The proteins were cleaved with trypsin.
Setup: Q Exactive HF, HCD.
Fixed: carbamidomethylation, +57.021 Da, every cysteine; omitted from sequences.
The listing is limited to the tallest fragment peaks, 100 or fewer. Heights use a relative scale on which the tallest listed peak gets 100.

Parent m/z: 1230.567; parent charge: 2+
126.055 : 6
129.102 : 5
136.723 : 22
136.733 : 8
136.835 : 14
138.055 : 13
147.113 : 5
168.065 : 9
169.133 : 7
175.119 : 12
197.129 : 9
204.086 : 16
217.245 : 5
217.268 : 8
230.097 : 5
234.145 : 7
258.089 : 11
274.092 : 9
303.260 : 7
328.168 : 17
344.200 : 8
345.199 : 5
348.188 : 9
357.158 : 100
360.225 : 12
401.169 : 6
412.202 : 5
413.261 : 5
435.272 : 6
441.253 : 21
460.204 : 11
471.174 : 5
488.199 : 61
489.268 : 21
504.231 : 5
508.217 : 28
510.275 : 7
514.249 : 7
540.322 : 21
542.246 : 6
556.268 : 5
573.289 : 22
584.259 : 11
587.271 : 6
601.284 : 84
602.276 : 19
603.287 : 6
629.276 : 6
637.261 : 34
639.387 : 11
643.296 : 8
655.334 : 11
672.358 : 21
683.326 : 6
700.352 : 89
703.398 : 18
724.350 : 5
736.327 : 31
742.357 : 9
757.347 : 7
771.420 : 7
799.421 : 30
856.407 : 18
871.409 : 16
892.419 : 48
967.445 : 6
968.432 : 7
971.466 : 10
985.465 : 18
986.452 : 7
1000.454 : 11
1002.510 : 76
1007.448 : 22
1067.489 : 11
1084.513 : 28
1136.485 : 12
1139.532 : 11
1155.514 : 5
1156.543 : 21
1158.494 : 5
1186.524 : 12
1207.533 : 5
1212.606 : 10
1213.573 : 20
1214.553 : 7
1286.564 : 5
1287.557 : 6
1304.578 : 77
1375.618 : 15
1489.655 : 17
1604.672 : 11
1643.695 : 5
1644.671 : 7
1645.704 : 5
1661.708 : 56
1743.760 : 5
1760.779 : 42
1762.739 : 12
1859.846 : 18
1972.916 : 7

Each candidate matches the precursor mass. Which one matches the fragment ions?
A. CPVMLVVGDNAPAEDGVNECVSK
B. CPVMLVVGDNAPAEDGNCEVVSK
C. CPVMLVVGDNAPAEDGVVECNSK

Option C: CPVMLVVGDNAPAEDGVVECNSK.

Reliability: confident
Peak assignments: 357.158 -> b_3, 700.352 -> b_6, 601.284 -> b_5, 1304.578 -> y_12, 488.199 -> b_4, 1661.708 -> y_16, 892.419 -> y_8, 1760.779 -> y_17, 637.261 -> y_5, 736.327 -> y_6, 799.421 -> b_7, 508.217 -> y_4, 1007.448 -> y_9, 573.289 -> a_5, 441.253 -> internal PVML, 540.322 -> internal PVMLV, 1156.543 -> b_11, 672.358 -> a_6, 1859.846 -> y_18, 1489.655 -> y_14, 328.168 -> internal PVM, 1375.618 -> y_13, 1136.485 -> y_10, 1604.672 -> y_15, 1139.532 -> b_11-NH3, 460.204 -> a_4, 639.387 -> internal PVMLVV, 1067.489 -> b_10-H2O, 258.089 -> b_2, 971.466 -> b_9, 197.129 -> internal PV, 348.188 -> y_3, 344.200 -> internal VML, 1972.916 -> y_19, 1644.671 -> y_16-NH3, 771.420 -> a_7, 169.133 -> internal PV-CO, 234.145 -> y_2, 401.169 -> internal EDGV, 1287.557 -> y_12-NH3, 1643.695 -> y_16-H2O, 1743.760 -> y_17-NH3, 1207.533 -> y_11, 129.102 -> y_1-H2O, 1286.564 -> y_12-H2O, 230.097 -> a_2, 147.113 -> y_1